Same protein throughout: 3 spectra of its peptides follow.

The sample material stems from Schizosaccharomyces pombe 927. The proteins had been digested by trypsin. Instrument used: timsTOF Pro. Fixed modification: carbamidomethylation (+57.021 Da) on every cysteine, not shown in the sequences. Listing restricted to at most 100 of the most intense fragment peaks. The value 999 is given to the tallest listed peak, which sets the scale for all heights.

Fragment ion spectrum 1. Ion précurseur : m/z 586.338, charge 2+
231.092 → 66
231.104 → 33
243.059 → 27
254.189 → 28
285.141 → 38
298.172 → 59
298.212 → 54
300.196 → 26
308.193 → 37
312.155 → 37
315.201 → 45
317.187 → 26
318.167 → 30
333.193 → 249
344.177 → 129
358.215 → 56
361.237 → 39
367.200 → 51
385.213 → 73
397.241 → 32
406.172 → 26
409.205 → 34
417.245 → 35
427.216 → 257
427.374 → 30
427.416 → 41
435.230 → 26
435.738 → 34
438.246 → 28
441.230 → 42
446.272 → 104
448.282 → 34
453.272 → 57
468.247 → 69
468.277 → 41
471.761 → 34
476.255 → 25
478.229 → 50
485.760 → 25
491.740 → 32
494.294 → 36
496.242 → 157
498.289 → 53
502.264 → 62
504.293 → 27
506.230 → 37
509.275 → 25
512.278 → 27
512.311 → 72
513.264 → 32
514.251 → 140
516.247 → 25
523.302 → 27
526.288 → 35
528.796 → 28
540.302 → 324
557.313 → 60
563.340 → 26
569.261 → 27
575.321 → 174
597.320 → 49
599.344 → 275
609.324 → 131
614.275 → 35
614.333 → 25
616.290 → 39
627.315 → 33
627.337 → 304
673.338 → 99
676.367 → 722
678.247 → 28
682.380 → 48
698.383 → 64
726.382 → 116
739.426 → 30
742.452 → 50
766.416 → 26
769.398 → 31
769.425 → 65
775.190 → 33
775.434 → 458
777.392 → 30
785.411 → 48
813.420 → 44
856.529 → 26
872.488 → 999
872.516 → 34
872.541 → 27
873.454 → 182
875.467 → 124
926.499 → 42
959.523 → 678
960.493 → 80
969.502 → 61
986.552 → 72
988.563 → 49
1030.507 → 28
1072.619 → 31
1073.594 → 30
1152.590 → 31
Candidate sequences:
- VLSPVTELWK (0.99)
Annotated peaks:
* 333.193 = y2
* 446.272 = y3
* 575.321 = y4
* 676.367 = y5
* 775.434 = y6
* 872.488 = y7
* 959.523 = y8
* 1072.619 = y9
* 300.196 = b3
* 397.241 = b4
* 557.313 = y4-H2O
* 427.216 = int(PVTE)
* 540.302 = int(PVTEL)
* 726.382 = int(PVTELW)

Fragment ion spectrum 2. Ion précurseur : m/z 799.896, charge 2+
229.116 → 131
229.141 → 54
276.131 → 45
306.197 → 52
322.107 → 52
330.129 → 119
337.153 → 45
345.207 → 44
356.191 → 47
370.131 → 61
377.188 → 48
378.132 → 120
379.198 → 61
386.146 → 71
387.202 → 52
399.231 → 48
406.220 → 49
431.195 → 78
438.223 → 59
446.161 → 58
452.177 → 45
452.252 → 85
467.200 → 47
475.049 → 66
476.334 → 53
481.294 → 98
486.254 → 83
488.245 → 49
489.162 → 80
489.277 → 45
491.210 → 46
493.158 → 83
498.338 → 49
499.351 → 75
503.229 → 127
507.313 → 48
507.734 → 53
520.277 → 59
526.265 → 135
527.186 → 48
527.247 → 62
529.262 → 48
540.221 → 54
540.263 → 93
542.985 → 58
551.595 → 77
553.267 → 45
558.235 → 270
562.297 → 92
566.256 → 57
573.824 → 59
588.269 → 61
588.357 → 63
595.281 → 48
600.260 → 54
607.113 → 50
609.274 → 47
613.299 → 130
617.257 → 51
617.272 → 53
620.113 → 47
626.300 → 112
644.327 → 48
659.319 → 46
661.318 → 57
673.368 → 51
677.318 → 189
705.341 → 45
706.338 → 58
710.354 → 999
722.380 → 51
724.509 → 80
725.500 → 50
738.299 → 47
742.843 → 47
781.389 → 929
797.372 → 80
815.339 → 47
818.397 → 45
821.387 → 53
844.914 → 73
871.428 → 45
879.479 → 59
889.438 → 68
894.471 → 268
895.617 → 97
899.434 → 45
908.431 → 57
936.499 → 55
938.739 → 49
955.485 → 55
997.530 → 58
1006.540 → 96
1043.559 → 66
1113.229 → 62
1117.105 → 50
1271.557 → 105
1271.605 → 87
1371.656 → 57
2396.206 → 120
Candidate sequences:
- DIVDDFIAPSTFMK (0.99)
Annotated peaks:
* 526.265 = y4
* 613.299 = y5
* 710.354 = y6
* 781.389 = y7
* 894.471 = y8
* 1271.605 = y11
* 229.116 = b2
* 558.235 = b5
* 818.397 = b7
* 889.438 = b8
* 595.281 = y5-H2O
* 677.318 = y12-NH3^2
* 540.221 = b5-H2O
* 871.428 = b8-H2O
* 330.129 = int(VDD)
* 491.210 = int(DDFI)

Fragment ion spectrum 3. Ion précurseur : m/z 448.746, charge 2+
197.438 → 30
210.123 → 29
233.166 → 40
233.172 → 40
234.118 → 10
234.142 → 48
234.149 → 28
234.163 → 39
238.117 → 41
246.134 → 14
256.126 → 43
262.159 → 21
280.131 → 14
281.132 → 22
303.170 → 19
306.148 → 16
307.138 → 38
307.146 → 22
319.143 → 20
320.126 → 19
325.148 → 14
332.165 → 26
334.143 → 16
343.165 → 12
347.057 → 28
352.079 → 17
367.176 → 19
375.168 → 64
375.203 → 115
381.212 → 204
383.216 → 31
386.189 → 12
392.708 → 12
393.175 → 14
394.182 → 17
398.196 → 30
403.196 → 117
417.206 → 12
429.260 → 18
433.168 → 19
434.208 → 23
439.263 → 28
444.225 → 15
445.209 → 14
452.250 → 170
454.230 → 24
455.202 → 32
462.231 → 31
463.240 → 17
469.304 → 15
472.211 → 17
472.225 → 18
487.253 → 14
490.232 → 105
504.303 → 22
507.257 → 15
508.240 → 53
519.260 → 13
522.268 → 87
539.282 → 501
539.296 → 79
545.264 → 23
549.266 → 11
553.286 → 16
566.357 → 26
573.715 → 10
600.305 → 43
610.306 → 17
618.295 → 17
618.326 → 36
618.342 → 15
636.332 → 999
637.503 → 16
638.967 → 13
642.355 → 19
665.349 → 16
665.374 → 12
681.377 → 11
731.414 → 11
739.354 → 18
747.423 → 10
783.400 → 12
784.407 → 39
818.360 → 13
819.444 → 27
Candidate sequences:
- LFPSAFSK (0.99)
Annotated peaks:
* 234.142 = y2
* 381.212 = y3
* 452.250 = y4
* 539.282 = y5
* 636.332 = y6
* 783.400 = y7
* 618.326 = y6-H2O
* 233.166 = a2
* 238.117 = int(PSA-H2O)
* 256.126 = int(PSA)
* 393.175 = int(SAFS)
* 403.196 = int(FPSA)

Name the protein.
GPI ethanolamine phosphate transferase 2 (las21, Q09782).

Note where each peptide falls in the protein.
LFPSAFSK (153-160), VLSPVTELWK (331-340), DIVDDFIAPSTFMK (504-517).

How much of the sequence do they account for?
4% (32 of 758 residues).